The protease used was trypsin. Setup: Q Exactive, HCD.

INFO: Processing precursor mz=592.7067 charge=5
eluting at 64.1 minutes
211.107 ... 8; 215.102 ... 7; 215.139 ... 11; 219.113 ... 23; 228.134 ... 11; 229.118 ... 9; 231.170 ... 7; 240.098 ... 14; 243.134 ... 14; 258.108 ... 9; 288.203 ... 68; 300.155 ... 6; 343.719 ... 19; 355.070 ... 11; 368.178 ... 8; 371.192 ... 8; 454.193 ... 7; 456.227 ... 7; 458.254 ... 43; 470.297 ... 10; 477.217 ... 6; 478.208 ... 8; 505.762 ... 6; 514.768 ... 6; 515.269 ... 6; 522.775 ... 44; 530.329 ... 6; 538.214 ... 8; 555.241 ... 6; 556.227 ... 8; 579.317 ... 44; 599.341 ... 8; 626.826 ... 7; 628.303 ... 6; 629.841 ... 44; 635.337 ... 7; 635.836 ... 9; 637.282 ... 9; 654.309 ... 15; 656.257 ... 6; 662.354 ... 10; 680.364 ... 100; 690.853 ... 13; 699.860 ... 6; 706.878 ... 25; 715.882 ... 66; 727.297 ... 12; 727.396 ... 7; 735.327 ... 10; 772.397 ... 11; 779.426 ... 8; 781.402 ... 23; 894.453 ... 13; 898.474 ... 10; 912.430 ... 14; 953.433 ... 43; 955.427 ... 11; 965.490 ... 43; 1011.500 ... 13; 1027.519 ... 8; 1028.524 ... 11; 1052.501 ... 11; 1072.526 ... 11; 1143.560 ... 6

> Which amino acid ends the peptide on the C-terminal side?
R (arginine).

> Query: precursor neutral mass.
2958.497 Da [(m/z − 1.00728) × 5].

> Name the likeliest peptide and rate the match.
QVEDTVKEVLEQMATTLEGGDRIEIR [0.99]

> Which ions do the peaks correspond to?
288.20 = y2 | 530.33 = y4 | 343.72 = y5++ | 458.25 = y8++ | 522.78 = y9++ | 579.32 = y10++ | 629.84 = y11++ | 680.36 = y12++ | 715.88 = y13++ | 781.40 = y14++ | 228.13 = b2 | 1028.52 = b9 | 514.77 = b9++ | 635.84 = b11++ | 699.86 = b12++ | 898.47 = y8-NH3 | 1027.52 = y9-NH3 | 706.88 = y13-H2O++ | 772.40 = y14-H2O++ | 211.11 = b2-NH3 | 454.19 = b4-H2O | 555.24 = b5-H2O | 556.23 = b5-NH3 | 654.31 = b6-H2O | 912.43 = b8-NH3 | 456.23 = b8-H2O++ | 1011.50 = b9-NH3 | 505.76 = b9-H2O++ | 626.83 = b11-H2O++ | 690.85 = b12-H2O++ | 215.14 = TL internal | 229.12 = VE internal | 240.10 = EQ-H2O internal | 243.13 = LE internal | 258.11 = EQ internal | 300.16 = LEG internal | 371.19 = LEQ internal | 470.30 = KEVL internal | 515.27 = b9++ isotope

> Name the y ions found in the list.
y2, y4, y5, y8, y9, y10, y11, y12, y13 and y14.

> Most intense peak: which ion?
The ion y12++ accounts for m/z 680.364: the last 12 residues (TTLEGGDRIEIR), charge 2+.